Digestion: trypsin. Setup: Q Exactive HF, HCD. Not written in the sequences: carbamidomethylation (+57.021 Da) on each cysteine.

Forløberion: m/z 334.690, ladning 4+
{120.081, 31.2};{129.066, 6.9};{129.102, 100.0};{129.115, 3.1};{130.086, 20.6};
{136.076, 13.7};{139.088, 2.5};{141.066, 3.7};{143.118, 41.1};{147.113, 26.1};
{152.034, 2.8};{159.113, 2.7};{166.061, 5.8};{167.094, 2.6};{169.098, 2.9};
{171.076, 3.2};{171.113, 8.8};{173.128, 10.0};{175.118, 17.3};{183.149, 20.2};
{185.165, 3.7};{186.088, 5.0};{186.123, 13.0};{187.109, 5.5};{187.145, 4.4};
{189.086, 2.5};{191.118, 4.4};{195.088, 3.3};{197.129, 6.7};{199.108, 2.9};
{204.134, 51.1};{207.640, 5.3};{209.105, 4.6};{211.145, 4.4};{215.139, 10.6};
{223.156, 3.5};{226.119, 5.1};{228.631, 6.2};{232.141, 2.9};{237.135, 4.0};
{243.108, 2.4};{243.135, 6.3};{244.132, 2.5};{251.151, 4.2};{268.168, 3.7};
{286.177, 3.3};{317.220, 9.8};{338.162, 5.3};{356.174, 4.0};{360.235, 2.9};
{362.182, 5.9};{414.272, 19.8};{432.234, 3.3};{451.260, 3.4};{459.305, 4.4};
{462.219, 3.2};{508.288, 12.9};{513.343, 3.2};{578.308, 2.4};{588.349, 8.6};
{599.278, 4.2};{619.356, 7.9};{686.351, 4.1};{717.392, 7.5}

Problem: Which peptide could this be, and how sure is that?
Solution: TDKAGNVHVPIGK
Chance of being right: 99%
Runners-up: none

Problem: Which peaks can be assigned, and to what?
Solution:
147.113	y(1)
204.134	y(2)
317.220	y(3)
159.113	y(3)++
414.272	y(4)
207.640	y(4)++
513.343	y(5)
686.351	b(7)
129.102	y(1)-H2O
130.086	y(1)-NH3
186.123	y(2)-H2O
187.109	y(2)-NH3
189.086	a(2)
243.108	int(AGN)
268.168	int(PIG)

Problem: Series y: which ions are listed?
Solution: y1, y2, y3, y4 and y5.

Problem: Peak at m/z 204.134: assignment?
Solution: m/z 204.134 is identified as y(2), representing the last 2 residues (GK), charge 1+.

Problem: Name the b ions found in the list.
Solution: b7.